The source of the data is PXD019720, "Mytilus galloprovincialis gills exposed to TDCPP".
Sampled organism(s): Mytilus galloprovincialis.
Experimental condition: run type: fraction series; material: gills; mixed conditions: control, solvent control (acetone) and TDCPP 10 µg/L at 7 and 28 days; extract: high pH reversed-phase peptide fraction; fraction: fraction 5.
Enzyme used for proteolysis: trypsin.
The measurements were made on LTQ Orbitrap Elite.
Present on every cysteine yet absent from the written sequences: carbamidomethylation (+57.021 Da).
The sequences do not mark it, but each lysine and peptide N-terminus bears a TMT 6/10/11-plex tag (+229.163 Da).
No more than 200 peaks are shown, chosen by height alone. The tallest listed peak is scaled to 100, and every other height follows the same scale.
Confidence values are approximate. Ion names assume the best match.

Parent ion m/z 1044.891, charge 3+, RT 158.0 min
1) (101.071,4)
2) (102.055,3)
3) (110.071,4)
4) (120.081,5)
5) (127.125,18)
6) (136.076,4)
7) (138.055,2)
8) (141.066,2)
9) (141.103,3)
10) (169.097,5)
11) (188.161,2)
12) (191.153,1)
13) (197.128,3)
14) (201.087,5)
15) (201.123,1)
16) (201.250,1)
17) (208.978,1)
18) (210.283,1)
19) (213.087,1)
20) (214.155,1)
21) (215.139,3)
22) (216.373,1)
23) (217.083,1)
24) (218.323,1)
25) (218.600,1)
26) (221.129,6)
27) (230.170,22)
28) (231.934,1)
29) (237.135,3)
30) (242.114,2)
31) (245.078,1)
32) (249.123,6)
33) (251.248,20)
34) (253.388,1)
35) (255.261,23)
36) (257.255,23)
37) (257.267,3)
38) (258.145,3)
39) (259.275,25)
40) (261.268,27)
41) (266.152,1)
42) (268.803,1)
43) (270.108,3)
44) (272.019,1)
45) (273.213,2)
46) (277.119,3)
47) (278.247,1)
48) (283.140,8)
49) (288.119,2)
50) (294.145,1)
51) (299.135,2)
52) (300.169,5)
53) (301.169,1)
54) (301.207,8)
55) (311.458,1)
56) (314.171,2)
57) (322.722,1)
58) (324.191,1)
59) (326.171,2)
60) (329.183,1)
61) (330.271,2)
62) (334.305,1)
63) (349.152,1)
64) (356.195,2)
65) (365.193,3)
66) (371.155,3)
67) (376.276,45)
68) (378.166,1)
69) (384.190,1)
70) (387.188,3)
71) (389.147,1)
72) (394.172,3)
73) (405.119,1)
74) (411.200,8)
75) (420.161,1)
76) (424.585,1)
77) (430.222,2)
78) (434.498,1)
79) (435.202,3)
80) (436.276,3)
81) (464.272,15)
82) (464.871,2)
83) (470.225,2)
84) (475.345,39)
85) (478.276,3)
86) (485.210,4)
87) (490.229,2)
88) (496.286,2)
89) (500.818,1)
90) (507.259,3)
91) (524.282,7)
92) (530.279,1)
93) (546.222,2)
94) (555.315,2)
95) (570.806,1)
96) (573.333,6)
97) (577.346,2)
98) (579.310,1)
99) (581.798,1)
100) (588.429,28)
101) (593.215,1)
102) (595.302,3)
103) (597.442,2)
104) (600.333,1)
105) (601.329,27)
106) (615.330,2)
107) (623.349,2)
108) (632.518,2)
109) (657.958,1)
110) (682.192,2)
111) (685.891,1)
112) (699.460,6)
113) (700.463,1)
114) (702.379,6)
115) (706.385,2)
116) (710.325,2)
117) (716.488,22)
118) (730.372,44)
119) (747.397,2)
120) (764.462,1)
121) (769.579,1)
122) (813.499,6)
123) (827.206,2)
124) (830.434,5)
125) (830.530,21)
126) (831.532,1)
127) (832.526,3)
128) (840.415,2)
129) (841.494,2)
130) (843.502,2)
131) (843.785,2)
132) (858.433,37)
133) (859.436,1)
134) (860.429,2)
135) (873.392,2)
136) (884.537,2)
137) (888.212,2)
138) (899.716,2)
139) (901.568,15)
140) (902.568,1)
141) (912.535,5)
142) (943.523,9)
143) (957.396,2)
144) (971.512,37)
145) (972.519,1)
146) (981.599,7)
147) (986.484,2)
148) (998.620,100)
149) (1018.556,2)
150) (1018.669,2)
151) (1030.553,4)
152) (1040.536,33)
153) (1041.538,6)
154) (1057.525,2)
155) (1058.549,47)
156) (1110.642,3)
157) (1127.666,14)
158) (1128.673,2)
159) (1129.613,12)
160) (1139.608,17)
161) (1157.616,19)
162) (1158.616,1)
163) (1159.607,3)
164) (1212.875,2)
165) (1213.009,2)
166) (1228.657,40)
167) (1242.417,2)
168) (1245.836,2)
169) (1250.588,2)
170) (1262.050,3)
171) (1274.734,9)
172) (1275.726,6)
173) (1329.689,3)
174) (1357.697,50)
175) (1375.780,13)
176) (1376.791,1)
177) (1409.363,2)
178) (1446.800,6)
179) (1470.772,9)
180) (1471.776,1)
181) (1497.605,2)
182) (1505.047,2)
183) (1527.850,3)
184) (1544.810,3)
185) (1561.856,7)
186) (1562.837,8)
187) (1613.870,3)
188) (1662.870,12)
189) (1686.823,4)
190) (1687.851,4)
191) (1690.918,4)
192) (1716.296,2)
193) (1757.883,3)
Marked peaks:
- 998.620: y7
- 1357.697: b10
- 1058.549: b7
- 376.276: y1
- 730.372: b4
- 1228.657: b9
- 475.345: y2
- 858.433: b5
- 971.512: b6
- 1040.536: b7-18
- 588.429: y3
- 601.329: b3
- 716.488: y4
- 230.170: cleaved tag
- 830.530: y5
- 1157.616: b8
- 127.125: reporter
- 1139.608: b8-18
- 464.272: b2
- 901.568: y6
- 1127.666: y8
- 1375.780: y10
- 1129.613: y19-17^2
- 1470.772: b11
- 943.523: a6
- 1274.734: y9
- 283.140: internal PAN
- 301.207: b1
- 411.200: internal PANQ
- 1561.856: y12
- 524.282: internal PANQL
- 981.599: y7-17
- 699.460: y4-17
- 813.499: y5-17
- 221.129: internal TF-28
- 1275.726: y9+i
- 702.379: a4
- 1041.538: b7-18+i
- 573.333: a3
- 249.123: internal TF
- 830.434: a5
- 120.081: F immonium
- 169.097: internal PA
- 201.087: internal AE
- 110.071: H immonium
- 136.076: Y immonium
- 1030.553: a7
- 101.071: Q immonium
- 215.139: internal IT
- 1110.642: y8-17
- 270.108: internal TN[Deamidated]A-18
- 197.128: internal IT-18
- 258.145: internal SVA
- 1544.810: y12-17
- 102.055: E immonium
- 1757.883: b14
- 277.119: internal FE
- 141.103: internal PA-28
- 387.188: internal SVAE
- 436.276: a2
- 288.119: internal TN[Deamidated]A
- 1128.673: y8+i
- 884.537: y6-17
- 623.349: internal PANQLV
- 840.415: b5-18
- 356.195: internal NQL
- 314.171: internal AEI
- 273.213: a1
- 217.083: internal TN[Deamidated]
- 378.166: internal TFE
- 579.310: b8^2
- 329.183: internal QLS
- 1158.616: b8+i
- 859.436: b5+i
- 1376.791: y10+i
- 201.123: internal LS
- 902.568: y6+i
- 1471.776: b11+i
- 831.532: y5+i
- 700.463: y4-17+i
- 301.169: b3^2
- 972.519: b6+i
Interpretation: AYHEQLSVAEITN[Deamidated]ATFEPANQLVK
Assignment confidence: near certain, 98%
Modified residues: deamidation on N13; Elemental formula: C135[13C]8H224N32[15N]2O44; Monoisotopic mass: 3131.6545 Da; Share of listed intensity explained: 73%; Bonds covered: 22 of 23; Precursor neutral mass: 3131.651 Da